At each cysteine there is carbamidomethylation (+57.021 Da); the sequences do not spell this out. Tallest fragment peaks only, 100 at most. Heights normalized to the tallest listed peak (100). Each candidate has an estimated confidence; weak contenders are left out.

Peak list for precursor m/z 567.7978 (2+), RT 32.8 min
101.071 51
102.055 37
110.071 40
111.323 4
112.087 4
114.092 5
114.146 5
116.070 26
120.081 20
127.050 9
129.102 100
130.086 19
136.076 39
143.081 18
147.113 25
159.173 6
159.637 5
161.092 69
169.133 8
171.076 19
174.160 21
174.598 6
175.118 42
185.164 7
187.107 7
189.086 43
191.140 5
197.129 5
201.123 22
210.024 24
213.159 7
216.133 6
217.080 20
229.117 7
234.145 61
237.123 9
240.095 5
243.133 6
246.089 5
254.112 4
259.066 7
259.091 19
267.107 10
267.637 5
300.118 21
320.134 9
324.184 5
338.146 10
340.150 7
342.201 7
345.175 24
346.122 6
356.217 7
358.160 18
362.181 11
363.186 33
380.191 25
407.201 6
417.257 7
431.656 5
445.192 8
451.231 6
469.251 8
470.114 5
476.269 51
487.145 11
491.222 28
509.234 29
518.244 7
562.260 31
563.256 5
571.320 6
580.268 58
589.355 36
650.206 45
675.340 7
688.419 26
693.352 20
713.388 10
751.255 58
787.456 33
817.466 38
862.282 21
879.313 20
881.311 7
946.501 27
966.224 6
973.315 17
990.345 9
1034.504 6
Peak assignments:
129.102 → y(1)-H2O+
161.092 → a(2)+
234.145 → y(2)+
476.269 → y(4)+
189.086 → b(2)+
817.466 → y(7)+
102.055 → E immonium
589.355 → y(5)+
363.186 → y(3)+
946.501 → y(8)+
688.419 → y(6)+
147.113 → y(1)+
345.175 → y(3)-H2O+
300.118 → b(3)-H2O+
130.086 → y(1)-NH3+
171.076 → b(2)-H2O+
358.160 → internal-EEV
445.192 → internal-SEEV
356.217 → internal-ILE
340.150 → internal-EEV-H2O
342.201 → internal-EVI
216.133 → y(2)-H2O+
346.122 → internal-SEE
Peptide: TSEEVILESK
Confidence: 99%
Molecular formula: C48H83N11O20; Calculated mass: 1133.5816 Da; Explained intensity: 40%; Bonds covered: 8 of 9; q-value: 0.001; Residues whose order the peaks leave open: T1-S2

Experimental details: Protein cleavage by trypsin. Instrument used: Q Exactive.